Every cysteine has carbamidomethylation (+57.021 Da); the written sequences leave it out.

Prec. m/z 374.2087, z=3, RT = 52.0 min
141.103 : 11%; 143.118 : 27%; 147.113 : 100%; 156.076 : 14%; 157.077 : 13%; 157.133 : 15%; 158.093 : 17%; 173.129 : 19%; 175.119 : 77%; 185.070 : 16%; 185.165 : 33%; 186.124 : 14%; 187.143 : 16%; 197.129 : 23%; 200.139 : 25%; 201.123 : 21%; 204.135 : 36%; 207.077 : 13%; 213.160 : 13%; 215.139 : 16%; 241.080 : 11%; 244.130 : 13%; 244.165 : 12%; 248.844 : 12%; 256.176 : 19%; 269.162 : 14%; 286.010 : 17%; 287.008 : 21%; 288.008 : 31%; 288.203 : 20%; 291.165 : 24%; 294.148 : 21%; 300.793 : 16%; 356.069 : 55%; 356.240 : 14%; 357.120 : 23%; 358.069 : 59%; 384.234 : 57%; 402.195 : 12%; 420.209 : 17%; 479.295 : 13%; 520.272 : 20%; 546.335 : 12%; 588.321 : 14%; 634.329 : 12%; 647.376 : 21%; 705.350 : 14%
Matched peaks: 147.113 is y1, 384.234 is b3, 204.135 is y2, 291.165 is y3, 256.176 is b2, 420.209 is y4, 588.321 is b5, 356.240 is a3, 186.124 is y2-18, 402.195 is y4-18
Possible identities: {"RVQFGIESGK": "confident"}
Modifications: none
Elemental formula: C49H81N15O15
Calculated mass: 1119.6037 Da
Precursor mass error: +0.5 ppm
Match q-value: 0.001
Source protein: Pyruvate kinase PKLR (Pklr, P12928)
Residues: 532-541
Species: Rattus norvegicus
Stretches of unproven order: R1-V2, F4-G5

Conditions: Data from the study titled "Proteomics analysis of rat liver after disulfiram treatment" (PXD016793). The sample derives from Rattus norvegicus. Experimental condition: strain: Sprague-Dawley; material: liver; treatment: none (standard diet alone); dose: 0 mg/kg body weight; medium: standard diet; time: 12 weeks. The proteins underwent trypsin digestion. Precursors were fragmented using HCD; instrument: Q Exactive.